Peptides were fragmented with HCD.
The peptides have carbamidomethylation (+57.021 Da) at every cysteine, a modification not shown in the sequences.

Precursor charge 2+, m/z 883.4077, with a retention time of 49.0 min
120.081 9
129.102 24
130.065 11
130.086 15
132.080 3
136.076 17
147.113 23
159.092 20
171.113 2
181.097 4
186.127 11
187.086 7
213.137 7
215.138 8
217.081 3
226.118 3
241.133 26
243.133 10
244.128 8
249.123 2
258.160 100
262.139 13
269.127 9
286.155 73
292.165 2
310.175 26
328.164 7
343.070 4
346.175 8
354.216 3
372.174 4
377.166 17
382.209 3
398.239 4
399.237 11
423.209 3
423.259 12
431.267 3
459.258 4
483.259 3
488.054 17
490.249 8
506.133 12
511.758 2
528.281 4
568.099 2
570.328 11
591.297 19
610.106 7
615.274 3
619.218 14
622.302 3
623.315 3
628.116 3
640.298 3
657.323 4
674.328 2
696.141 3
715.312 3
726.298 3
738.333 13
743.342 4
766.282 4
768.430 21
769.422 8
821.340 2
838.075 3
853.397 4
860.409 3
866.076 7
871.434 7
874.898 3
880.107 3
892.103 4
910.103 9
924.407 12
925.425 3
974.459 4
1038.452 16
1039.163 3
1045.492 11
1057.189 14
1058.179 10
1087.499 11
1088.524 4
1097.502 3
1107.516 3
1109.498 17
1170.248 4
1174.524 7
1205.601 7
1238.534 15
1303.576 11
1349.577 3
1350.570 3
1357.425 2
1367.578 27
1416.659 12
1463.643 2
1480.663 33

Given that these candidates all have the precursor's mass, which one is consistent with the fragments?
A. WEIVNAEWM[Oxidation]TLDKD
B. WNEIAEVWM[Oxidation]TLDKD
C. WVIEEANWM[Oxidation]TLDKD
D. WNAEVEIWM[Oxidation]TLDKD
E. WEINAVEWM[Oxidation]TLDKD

Answer: C
b and y ion matches: 8 for A, 7 for B, 15 for C, 6 for D and 6 for E.

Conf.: confident, 99%
Marked peaks: y2+ at 262.139 | y3+ at 377.166 | y4+ at 490.249 | y5+ at 591.297 | y6+ at 738.333 | y7+ at 924.407 | y8+ at 1038.452 | y9+ at 1109.498 | y10+ at 1238.534 | y11+ at 1367.578 | y12+ at 1480.663 | b2+ at 286.155 | b3+ at 399.237 | b4+ at 528.281 | b5+ at 657.323 | y2-H2O+ at 244.128 | y7-CH4SO+ at 860.409 | y8-CH4SO+ at 974.459 | y9-CH4SO+ at 1045.492 | y11-CH4SO+ at 1303.576 | y11-H2O+ at 1349.577 | y12-CH4SO+ at 1416.659 | y12-NH3+ at 1463.643 | a2+ at 258.160 | parent-NH3++ at 874.898 | internal-TL at 215.138 | internal-IE at 243.133 | internal-IEE at 372.174 | Imm-W at 159.092 | y11-H2O+ isotope at 1350.570